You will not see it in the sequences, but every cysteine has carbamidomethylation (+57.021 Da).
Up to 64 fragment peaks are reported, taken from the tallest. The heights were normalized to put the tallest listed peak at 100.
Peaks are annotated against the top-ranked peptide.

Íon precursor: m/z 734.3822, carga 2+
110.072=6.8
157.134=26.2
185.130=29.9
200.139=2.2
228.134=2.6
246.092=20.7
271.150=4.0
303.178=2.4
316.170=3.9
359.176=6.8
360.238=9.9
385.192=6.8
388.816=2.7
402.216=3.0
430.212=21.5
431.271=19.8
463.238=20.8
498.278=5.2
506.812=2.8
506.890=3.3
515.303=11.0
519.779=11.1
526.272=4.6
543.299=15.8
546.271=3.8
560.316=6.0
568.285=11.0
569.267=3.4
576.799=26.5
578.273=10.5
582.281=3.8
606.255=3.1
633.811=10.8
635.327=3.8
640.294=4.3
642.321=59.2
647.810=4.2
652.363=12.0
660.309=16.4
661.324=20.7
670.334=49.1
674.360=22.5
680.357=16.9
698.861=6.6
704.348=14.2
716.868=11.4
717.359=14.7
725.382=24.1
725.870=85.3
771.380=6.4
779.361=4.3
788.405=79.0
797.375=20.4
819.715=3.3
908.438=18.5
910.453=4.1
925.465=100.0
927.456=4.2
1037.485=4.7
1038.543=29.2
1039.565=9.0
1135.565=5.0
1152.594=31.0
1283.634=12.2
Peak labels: 360.238 [y(3) +GRK]; 431.271 [y(4) +A]; 560.316 [y(5) +E]; 674.360 [y(6) +N]; 788.405 [y(7) +N]; 925.465 [y(8) +H]; 463.238 [y(8) 2+]; 1038.543 [y(9) +L]; 519.779 [y(9) 2+]; 1152.594 [y(10) +N]; 576.799 [y(10) 2+]; 1283.634 [y(11) +M]; 642.321 [y(11) 2+]; 698.861 [y(12) 2+ +L]; 185.130 [b(2) +AL]; 316.170 [b(3) +M]; 430.212 [b(4) +N]; 543.299 [b(5) +L]; 680.357 [b(6) +H]; 908.438 [b(8) +NN]; 1037.485 [b(9) +E]; 661.324 [b(12) 2+ +AGR]; 771.380 [y(7)-NH3]; 1135.565 [y(10)-NH3]; 568.285 [y(10)-NH3 2+]; 633.811 [y(11)-NH3 2+]; 526.272 [b(5)-NH3]; 157.134 [a(2)]; 402.216 [a(4)]; 515.303 [a(5)]; 652.363 [a(6)]; 725.382 [parent-H2O 2+]; 725.870 [parent-NH3 2+]; 200.139 [int(NL-CO)]; 228.134 [int(NL)]; 246.092 [int(MN)]; 359.176 [int(LMN)]; 110.072 [immonium H]
Peptide matches: {"ALMNLHNNEAGRK": "99%"}
Modified residues: none
Molecular formula: C60H102N22O19S
Calculated monoisotopic mass: 1466.7412 Da
Precursor error: +5.9 ppm
Stretches of unproven order: G11-R12

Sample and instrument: The biological material was derived from Homo sapiens. Cleaved with trypsin. The fragments were produced by HCD.